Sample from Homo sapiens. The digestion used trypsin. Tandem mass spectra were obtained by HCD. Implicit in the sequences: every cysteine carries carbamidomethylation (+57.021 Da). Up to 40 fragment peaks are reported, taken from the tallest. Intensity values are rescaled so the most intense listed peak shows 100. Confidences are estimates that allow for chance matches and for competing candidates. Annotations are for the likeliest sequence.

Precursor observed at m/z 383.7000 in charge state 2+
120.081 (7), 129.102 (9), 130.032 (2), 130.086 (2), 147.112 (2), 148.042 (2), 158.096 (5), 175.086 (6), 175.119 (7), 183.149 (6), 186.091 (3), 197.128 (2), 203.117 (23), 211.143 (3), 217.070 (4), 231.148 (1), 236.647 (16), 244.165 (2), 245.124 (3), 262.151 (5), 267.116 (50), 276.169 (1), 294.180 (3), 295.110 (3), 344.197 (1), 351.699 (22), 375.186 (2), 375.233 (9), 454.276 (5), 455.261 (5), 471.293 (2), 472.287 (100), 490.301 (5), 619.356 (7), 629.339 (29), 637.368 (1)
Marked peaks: 175.12 -> y1, 262.15 -> y2, 375.23 -> y3, 472.29 -> y4, 236.65 -> y4^2, 619.36 -> y5, 295.11 -> b2, 245.12 -> y2-NH3, 454.28 -> y4-H2O, 455.26 -> y4-NH3, 267.12 -> a2, 351.70 -> precursor-CH4SO^2, 375.19 -> precursor-NH3^2, 183.15 -> PI-CO internal, 211.14 -> PI internal, 120.08 -> imm F
Putative peptide: M[Oxidation]FPISR
P(correct): 99%
Molecular formula: C34H55N9O9S
Precursor error: +1.4 ppm
Protein match: Multifunctional methyltransferase subunit TRM112-like protein (TRMT112, Q9UI30)
Protein positions: 106-111
Protein's organism: Homo sapiens
Stretches of unproven order: none